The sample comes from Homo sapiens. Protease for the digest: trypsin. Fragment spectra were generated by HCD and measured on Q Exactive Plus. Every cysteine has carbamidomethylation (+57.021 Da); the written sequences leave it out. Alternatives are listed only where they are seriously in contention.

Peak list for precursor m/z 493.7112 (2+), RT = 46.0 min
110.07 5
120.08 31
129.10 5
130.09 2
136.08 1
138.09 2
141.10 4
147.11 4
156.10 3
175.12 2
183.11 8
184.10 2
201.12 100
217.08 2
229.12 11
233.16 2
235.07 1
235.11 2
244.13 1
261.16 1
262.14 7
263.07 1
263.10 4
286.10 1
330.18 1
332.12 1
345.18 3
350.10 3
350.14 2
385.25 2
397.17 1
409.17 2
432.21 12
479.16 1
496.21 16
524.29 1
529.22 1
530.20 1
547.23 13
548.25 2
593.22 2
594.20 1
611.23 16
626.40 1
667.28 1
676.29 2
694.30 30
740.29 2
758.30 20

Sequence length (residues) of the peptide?
Residue count: 8.

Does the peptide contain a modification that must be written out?
Yes, specifically oxidation on M6.

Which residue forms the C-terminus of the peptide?
K = lysine.

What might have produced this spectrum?
DLFDSM(ox)DK (prob. 99%)

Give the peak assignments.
[(201.12, "a(2)"), (120.08, "imm. F"), (694.30, "y(6)-CH4SO"), (758.30, "y(6)"), (496.21, "y(4)"), (611.23, "y(5)"), (547.23, "y(5)-CH4SO"), (432.21, "y(4)-CH4SO"), (229.12, "b(2)"), (262.14, "y(2)"), (129.10, "y(1)-H2O"), (147.11, "y(1)"), (263.10, "int. FD"), (345.18, "y(3)-CH4SO"), (409.17, "y(3)"), (233.16, "int. LF-CO"), (350.14, "int. FDS"), (130.09, "y(1)-NH3"), (235.11, "int. FD-CO"), (593.22, "y(5)-H2O"), (740.29, "y(6)-H2O"), (332.12, "int. FDS-H2O"), (244.13, "y(2)-H2O"), (263.07, "int. M(ox)D"), (235.07, "int. SM(ox)"), (261.16, "int. LF"), (594.20, "y(5)-NH3")]

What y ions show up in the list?
y1, y2, y3, y4, y5 and y6.